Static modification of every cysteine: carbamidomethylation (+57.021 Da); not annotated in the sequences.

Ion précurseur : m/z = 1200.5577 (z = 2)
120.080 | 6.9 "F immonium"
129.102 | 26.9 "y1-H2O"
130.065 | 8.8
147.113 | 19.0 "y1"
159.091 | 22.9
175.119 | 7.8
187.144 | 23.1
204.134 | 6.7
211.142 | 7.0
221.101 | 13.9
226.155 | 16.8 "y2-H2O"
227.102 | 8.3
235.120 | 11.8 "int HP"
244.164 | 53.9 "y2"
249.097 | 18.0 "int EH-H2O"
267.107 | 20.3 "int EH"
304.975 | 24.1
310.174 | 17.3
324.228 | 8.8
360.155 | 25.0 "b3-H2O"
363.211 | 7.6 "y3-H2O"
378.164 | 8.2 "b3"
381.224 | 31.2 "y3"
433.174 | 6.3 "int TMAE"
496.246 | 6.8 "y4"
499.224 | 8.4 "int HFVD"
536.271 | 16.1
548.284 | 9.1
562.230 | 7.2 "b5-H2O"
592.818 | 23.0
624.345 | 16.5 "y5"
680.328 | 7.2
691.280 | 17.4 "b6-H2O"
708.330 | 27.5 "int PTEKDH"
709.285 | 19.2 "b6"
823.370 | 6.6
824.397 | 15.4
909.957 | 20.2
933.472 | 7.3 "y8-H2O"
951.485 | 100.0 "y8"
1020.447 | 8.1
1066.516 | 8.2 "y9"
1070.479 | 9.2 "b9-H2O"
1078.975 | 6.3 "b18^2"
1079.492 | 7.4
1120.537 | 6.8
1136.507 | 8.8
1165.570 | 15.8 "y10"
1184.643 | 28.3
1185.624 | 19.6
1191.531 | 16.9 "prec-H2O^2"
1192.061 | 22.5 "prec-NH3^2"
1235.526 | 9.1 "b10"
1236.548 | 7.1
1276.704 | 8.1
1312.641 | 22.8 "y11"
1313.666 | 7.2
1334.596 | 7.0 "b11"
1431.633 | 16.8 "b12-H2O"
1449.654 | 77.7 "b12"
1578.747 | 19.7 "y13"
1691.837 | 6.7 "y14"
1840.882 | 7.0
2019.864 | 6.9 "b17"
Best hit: EFTMAEIEHFVDPTEKDHPK
Reliability: high
Elemental formula: C107H158N26O35S | Monoisotopic mass: 2399.1104 Da | Error: -4.0 ppm | Explained intensity: 67% | Cleavages seen: 12 of 19 | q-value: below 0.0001 | Protein match: Glycine--tRNA ligase (Gars1, Q9CZD3) | Protein's organism: Mus musculus | Residues the ladder does not order: E1-T3, M4-E6, E8-H9, P13-E15

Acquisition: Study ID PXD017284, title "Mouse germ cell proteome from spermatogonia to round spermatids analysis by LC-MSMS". The sample comes from Mus musculus. Enzyme used for proteolysis: trypsin. Spectra were recorded on Q Exactive HF using HCD fragmentation.